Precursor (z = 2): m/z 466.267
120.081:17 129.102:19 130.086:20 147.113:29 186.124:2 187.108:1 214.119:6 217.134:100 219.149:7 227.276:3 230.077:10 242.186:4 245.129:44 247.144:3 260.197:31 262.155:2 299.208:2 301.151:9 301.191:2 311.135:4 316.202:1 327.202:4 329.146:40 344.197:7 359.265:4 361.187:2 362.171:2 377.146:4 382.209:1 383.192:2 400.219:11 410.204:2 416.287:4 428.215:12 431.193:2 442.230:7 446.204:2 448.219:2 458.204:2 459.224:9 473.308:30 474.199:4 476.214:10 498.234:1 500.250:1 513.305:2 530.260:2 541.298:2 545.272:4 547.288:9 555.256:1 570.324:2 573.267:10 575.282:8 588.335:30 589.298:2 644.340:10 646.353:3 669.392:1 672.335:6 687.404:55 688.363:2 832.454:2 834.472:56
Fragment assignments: 147.113 y1+ +K, 260.197 y2+ +I, 359.265 y3+ +V, 416.287 y4+ +G, 473.308 y5+ +G, 588.335 y6+ +D, 687.404 y7+ +V, 834.472 y8+ +F, 245.129 b2+ +PF, 344.197 b3+ +V, 459.224 b4+ +D, 573.267 b6+ +GG, 672.335 b7+ +V, 129.102 y1-H2O+, 130.086 y1-NH3+, 242.186 y2-H2O+, 570.324 y6-H2O+, 669.392 y7-H2O+, 498.234 b5-H2O+, 555.256 b6-H2O+, 217.134 a2+, 316.202 a3+, 545.272 a6+, 644.340 a7+, 214.119 internal GGV, 219.149 internal FV-CO, 230.077 internal DGG, 247.144 internal FV, 327.202 internal GGVI, 329.146 internal VDGG, 362.171 internal FVD, 120.081 immonium F
Candidates: {"PFVDGGVIK": 0.99}
Molecular formula: C44H70N10O12; Monoisotopic mass: 930.5175 Da; Specificity: one end was not made by the enzyme; Residues the ladder does not order: none

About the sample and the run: For digestion, trypsin was used. Fragmentation was carried out by HCD.